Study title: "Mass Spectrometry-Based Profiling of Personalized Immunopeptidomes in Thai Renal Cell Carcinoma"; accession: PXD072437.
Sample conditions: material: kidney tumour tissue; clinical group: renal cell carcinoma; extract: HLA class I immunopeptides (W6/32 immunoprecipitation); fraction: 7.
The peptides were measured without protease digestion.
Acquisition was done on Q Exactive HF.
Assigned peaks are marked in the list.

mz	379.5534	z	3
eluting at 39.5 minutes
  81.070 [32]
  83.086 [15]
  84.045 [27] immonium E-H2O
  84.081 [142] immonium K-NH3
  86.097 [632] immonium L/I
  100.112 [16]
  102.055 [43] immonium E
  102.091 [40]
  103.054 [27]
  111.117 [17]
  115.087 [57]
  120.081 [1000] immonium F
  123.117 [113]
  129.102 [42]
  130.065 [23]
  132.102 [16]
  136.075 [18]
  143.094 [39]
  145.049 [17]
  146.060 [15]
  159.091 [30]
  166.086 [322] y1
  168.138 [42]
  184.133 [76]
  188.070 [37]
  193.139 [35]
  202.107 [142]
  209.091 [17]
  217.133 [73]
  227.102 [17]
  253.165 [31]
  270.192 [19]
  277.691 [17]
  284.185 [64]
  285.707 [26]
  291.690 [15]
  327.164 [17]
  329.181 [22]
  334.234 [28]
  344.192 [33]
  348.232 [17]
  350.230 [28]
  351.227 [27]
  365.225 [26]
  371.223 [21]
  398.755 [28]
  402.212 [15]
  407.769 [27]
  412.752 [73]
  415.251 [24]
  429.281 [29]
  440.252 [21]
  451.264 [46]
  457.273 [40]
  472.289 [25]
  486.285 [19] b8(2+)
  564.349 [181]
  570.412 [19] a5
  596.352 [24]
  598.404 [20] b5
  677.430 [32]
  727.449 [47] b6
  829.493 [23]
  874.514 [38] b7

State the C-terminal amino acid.
It is phenylalanine (F).

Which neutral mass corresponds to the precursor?
1135.638 Da, the result of (m/z minus 1.00728) times 3.

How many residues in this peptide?
The peptide has 9 residues.

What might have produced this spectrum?
KVRTLEFPF, 0.85

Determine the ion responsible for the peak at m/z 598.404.
That's b5 at m/z 598.404, in other words the first 5 residues (KVRTL), charge 1+.

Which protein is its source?
Structural maintenance of chromosomes flexible hinge domain-containing protein 1 (SMCHD1, A6NHR9), residues 1557 to 1565.